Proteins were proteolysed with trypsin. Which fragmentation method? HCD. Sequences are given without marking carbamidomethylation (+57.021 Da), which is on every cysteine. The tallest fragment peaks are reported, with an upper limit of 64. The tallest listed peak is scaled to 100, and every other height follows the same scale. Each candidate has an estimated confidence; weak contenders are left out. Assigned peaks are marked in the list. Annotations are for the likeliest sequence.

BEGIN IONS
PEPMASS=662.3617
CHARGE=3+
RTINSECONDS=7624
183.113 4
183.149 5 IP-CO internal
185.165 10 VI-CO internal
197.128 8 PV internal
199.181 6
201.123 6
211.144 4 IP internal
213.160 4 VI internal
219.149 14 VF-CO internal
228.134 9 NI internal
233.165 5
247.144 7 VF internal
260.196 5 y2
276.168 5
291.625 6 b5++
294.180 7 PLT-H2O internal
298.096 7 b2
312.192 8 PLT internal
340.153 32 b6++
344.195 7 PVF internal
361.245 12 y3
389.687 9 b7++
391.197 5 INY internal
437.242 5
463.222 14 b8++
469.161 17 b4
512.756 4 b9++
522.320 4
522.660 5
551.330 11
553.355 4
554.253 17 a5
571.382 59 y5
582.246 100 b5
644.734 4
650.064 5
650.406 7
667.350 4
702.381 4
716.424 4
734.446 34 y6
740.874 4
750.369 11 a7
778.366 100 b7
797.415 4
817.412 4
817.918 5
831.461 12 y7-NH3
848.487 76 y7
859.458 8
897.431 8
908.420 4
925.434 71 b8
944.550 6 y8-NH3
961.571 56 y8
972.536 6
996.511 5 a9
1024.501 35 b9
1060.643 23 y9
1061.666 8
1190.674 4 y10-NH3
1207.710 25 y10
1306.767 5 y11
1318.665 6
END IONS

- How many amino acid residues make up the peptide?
  Peptide length = 17 residues.

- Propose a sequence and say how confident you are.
  1) HCGNIPVFVINYPLTLK, probability 0.99

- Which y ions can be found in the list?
  y2, y3, y5, y6, y7, y8, y9, y10 and y11.